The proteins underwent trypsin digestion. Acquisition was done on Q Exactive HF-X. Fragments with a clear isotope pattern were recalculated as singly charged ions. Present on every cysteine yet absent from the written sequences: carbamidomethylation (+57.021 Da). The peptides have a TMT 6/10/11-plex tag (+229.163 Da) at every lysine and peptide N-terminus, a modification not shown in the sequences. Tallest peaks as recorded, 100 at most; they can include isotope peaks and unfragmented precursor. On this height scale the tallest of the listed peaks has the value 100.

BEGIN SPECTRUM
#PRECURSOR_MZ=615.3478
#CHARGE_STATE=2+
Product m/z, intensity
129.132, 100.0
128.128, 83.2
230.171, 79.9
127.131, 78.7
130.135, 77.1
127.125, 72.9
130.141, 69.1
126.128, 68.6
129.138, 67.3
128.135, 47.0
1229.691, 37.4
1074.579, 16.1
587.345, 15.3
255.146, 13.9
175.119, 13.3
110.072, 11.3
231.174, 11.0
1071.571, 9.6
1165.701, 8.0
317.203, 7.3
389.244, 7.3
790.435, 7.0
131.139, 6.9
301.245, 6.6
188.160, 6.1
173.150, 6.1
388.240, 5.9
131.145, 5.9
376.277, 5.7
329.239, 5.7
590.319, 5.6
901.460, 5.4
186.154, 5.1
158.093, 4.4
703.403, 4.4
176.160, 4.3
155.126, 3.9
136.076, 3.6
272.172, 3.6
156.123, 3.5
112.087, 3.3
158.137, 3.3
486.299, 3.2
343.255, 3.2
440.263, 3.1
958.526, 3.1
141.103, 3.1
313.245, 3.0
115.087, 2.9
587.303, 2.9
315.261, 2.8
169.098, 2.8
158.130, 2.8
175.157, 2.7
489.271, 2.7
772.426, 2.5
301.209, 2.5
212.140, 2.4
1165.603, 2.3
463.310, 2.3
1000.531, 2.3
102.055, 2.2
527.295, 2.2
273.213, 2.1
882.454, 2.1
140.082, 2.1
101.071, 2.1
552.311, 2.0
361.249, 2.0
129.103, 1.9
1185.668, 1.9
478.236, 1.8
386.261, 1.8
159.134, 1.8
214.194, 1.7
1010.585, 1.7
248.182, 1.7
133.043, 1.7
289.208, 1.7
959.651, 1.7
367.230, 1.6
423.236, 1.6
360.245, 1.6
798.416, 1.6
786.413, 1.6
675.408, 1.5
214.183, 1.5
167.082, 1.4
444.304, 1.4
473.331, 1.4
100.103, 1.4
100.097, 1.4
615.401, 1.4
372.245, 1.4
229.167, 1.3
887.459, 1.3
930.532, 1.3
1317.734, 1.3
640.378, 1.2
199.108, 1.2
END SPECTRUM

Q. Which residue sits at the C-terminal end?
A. Arginine, R.

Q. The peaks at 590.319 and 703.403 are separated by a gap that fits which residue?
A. Measured gap 113.084 versus residue mass 113.084: a match to leucine or isoleucine (L/I).

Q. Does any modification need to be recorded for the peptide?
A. None to report.

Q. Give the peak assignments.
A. 112.087 immonium R-17, 126.128 tag reporter, 127.125 tag reporter, 127.131 tag reporter, 128.128 tag reporter, 128.135 tag reporter, 129.132 tag reporter, 129.138 tag reporter, 130.135 tag reporter, 130.141 tag reporter, 131.139 tag reporter, 131.145 tag reporter, 133.043 immonium C(cam), 158.093 y1-17, 175.119 y1, 230.171 tag ion, 231.174 tag ion iso1, 255.146 y2-17, 272.172 y2, 301.245 a1, 329.239 b1, 423.236 y4-17, 440.263 y4, 489.271 b2, 527.295 y5, 590.319 b3, 640.378 y6, 675.408 a4, 703.403 b4, 772.426 b5-18, 790.435 b5, 901.460 y8, 930.532 a7, 958.526 b7, 1229.691 parent

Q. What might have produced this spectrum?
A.
* VCTISPAPR [99%]

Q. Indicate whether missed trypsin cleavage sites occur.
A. No missed sites.

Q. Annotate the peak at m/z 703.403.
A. The annotation at m/z 703.403 is b4, which stands for the first 4 residues (VCTI), charge 1+.